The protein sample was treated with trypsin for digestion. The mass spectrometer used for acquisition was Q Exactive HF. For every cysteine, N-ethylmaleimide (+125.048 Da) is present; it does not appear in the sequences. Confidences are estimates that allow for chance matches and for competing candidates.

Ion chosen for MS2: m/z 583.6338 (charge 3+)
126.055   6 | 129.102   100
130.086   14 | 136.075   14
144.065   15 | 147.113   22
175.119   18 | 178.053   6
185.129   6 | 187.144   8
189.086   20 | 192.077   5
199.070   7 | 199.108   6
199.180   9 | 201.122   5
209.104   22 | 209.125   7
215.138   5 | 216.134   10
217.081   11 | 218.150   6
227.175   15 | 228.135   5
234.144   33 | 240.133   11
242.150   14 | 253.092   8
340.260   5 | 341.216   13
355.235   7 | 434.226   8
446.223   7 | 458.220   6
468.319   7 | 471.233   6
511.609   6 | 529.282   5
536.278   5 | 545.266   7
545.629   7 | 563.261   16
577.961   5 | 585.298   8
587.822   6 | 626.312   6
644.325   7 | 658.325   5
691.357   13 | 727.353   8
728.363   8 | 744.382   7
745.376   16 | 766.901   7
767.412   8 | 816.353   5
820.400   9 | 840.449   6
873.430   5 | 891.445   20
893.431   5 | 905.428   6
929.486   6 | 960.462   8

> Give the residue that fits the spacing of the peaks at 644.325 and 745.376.
The spacing comes out at 101.051. That corresponds to threonine (T), residue mass 101.048.

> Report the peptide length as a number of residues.
16 residues long.

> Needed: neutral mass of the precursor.
1747.880 Da = 3 × (m/z − 1.00728).

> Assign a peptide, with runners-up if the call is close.
DTGEKLTIAEKEAESK
Match probability: 99%

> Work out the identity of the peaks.
129.10 (y1-H2O), 130.09 (y1-NH3), 147.11 (y1), 185.13 (int(IA)), 187.14 (int(LT-CO)), 189.09 (a2), 199.07 (b2-H2O), 209.10 (y4-NH3²⁺), 215.14 (int(LT)), 216.13 (y2-H2O), 217.08 (b2), 234.14 (y2), 434.23 (y4), 446.22 (y8²⁺), 458.22 (int(AEKE)), 511.61 (y14³⁺), 545.27 (y5-H2O), 563.26 (y5), 577.96 (parent-NH3³⁺), 585.30 (b11-NH3²⁺), 626.31 (b6-H2O), 644.33 (b6), 691.36 (y6), 727.35 (b7-H2O), 745.38 (b7), 766.90 (y14²⁺), 820.40 (y7), 840.45 (b8-H2O), 873.43 (y8-H2O), 891.45 (y8), 929.49 (b9)